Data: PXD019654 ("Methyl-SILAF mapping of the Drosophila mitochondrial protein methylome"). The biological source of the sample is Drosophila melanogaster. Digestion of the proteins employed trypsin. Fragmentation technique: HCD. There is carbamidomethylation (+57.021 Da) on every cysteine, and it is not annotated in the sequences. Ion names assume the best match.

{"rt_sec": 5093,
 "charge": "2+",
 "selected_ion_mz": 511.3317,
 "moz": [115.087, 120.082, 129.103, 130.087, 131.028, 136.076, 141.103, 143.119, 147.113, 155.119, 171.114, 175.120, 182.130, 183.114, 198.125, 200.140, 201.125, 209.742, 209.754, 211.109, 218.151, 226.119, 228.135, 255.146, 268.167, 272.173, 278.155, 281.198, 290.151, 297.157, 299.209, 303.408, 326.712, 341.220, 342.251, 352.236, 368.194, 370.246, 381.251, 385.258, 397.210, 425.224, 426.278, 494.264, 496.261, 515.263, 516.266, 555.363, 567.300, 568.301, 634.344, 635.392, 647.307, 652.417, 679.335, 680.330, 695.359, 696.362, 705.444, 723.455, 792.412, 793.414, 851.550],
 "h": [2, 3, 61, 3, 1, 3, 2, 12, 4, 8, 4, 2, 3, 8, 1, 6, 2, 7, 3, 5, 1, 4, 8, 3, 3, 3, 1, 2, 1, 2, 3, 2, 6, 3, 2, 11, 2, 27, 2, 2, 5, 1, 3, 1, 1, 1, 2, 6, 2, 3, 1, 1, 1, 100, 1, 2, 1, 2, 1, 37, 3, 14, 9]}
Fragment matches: 175.120 = y_1 | 272.173 = y_2 | 385.258 = y_3 | 555.363 = y_5 | 652.417 = y_6 | 326.712 = y_6²⁺ | 723.455 = y_7 | 851.550 = y_8 | 426.278 = y_8²⁺ | 171.114 = b_2 | 299.209 = b_3 | 370.246 = b_4 | 255.146 = y_2-NH3 | 635.392 = y_6-NH3 | 281.198 = b_3-H2O | 352.236 = b_4-H2O | 143.119 = a_2 | 342.251 = a_4 | 200.140 = int(KA) | 226.119 = int(APG) | 268.167 = int(PGI) | 381.251 = int(PGII)
Peptide: GIKAPGIIPR
Certainty: very strong
Modified residues: none
Formula: C47H84N14O11
Precursor mass error: +4.3 ppm
Explained intensity: 58%
Bonds covered: 7 of 9
Measured neutral mass: 1020.649 Da
Specificity: one end was not made by the enzyme